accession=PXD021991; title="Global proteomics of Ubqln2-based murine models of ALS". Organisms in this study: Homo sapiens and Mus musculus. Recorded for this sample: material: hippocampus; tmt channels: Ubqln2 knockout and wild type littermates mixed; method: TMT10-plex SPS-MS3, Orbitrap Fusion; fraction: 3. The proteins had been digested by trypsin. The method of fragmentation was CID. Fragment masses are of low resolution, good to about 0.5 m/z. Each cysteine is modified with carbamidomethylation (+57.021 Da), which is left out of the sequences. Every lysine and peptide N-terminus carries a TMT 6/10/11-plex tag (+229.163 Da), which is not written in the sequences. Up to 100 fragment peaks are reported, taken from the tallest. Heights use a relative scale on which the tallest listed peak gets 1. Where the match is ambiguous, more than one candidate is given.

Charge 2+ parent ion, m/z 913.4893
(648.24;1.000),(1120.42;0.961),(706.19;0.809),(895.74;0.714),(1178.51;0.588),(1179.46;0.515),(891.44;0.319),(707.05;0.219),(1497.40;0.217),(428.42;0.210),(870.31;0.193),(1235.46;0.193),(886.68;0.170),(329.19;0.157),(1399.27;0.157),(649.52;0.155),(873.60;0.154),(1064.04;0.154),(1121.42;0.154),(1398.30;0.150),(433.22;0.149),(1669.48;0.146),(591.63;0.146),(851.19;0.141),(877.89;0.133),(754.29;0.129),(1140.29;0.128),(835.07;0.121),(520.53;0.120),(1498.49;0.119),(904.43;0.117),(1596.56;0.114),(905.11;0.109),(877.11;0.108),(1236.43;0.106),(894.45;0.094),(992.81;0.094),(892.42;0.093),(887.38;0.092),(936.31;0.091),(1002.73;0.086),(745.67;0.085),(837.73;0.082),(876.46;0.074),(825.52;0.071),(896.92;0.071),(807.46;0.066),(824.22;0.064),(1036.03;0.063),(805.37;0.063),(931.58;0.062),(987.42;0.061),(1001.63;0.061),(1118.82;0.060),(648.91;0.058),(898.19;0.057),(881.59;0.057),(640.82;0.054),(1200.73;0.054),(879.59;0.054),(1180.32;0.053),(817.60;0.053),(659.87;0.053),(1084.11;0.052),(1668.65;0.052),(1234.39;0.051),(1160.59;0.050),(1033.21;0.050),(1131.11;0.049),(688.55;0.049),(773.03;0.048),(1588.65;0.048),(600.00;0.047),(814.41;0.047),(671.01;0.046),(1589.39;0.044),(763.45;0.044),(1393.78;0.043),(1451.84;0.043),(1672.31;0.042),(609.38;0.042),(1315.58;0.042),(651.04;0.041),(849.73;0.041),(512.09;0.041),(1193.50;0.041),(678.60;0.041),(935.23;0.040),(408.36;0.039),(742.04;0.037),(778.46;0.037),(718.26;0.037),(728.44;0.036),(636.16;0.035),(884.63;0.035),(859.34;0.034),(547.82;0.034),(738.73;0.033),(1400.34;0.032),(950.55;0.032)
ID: VVYDTQGADGASGK, probability 0.99
Formula: C73[13C]8H130N18[15N]2O27 | Theoretical neutral mass: 1824.9623 Da | Explained intensity: 46% | Bonds covered: 8 of 13 | Source protein: Ras-related protein Rab-27B (Rab27b, Q99P58) | Residues: 51-64 | Taxon: Mus musculus | Observed mass: 1824.964 Da | Stretches of unproven order: Y3-D4, G7-A8, G10-S12, G13-K14
Annotation:
329.19	b1
428.42	b2
433.22	y2
648.24	y5
706.19	b4
707.05	b4 M+1
763.45	y6
807.46	b5
891.44	y8
892.42	y8 M+1
904.43	prec-H2O(2+)
935.23	b6
1120.42	y10
1121.42	y10 M+1
1160.59	b9-H2O
1178.51	b9
1179.46	b9 M+1
1235.46	y11 or b10
1393.78	b12